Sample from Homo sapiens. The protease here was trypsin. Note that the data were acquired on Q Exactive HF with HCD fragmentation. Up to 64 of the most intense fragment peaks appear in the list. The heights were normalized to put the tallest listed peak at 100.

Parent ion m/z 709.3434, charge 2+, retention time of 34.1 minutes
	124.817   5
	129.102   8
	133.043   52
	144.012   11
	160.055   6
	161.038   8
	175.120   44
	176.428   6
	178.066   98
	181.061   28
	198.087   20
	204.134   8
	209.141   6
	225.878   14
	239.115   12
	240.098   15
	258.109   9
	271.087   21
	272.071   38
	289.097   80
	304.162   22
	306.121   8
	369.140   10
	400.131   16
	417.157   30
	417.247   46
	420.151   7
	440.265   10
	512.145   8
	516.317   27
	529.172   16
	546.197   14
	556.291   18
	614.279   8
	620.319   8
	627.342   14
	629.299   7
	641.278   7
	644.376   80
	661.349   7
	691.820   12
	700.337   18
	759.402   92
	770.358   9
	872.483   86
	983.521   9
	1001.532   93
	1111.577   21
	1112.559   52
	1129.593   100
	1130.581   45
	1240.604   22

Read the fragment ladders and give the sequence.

The precursor sits at m/z 709.3434 with charge 2+, so the neutral mass is 1416.672 Da.

The y series goes from the C-terminus, and its starting value is water plus a proton (19.018):
y1 175.120: +156.102 = R
y2 304.162: +129.042 = E
y3 417.247: +113.085 = L/I
y4 516.317: +99.070 = V
y5 644.376: +128.059 = Q
y6 759.402: +115.026 = D
y7 872.483: +113.081 = L/I
y8 1001.532: +129.049 = E
y9 1129.593: +128.061 = Q
Final y -> MH+: 288.09 = a gap that could be C(+57.02) + Q

b ladder as read from the N-terminus, with a proton (1.007) as the base:
b2 289.097: +288.090 = a gap that could be C(+57.02) + Q
b3 417.157: +128.060 = Q
b4 546.197: +129.040 = E

Putting the steps together: <288.090>QELDQVLER. This is not a full sequence. Any L could be I.

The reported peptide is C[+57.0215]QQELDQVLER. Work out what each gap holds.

The gap of 288.090 is C[+57.0215]Q, calculated 288.089.
Calculated mass 1416.667 Da; observed 1416.672 Da.

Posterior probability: 0.99
Interpreted peaks:
| m/z | ion |
|---|---|
| 133.043 | a1 |
| 175.120 | y1 |
| 240.098 | QE-H2O internal |
| 258.109 | QE internal |
| 271.087 | b2-H2O |
| 272.071 | b2-NH3 |
| 289.097 | b2 |
| 304.162 | y2 |
| 400.131 | b3-NH3 |
| 417.157 | b3 |
| 417.247 | y3 |
| 516.317 | y4 |
| 529.172 | b4-NH3 |
| 546.197 | b4 |
| 556.291 | y9-H2O++ |
| 620.319 | y10-H2O++ |
| 627.342 | y5-NH3 |
| 641.278 | b5-H2O |
| 644.376 | y5 |
| 700.337 | precursor-H2O++ |
| 759.402 | y6 |
| 872.483 | y7 |
| 983.521 | y8-H2O |
| 1001.532 | y8 |
| 1111.577 | y9-H2O |
| 1112.559 | y9-NH3 |
| 1129.593 | y9 |